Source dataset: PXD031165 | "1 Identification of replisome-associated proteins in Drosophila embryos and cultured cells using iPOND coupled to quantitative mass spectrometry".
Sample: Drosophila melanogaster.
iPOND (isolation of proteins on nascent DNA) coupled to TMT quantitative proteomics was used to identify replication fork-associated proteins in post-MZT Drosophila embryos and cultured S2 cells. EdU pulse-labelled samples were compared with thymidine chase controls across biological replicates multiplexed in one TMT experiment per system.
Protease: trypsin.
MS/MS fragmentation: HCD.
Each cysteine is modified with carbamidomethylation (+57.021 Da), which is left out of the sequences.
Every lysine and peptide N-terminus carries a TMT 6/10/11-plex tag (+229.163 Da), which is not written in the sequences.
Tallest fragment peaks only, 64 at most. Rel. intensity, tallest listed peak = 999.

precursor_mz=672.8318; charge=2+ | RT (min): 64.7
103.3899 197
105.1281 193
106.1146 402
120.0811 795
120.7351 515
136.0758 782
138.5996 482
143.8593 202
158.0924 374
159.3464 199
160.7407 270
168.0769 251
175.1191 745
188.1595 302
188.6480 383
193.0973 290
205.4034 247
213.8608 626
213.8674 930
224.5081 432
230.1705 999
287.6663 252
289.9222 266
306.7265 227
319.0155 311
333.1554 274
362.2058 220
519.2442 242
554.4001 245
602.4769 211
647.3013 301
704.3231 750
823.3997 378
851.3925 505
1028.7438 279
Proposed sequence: CEQGFVGYR (98%)
Monoisotopic mass: 1343.6495 Da | Mass error: -0.3 ppm | Intensity explained: 45% | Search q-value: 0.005 | Organism: Drosophila melanogaster | Measured neutral mass: 1343.649 Da | Residues the ladder does not order: C1-E2, V6-Y8
Peak annotations:
175.1191  y1
519.2442  b2
647.3013  b3
704.3231  b4
851.3925  b5
158.0924  y1-17
362.2058  a1
823.3997  a5
333.1554  int QGF
120.0811  immonium F
136.0758  immonium Y
230.1705  whole tag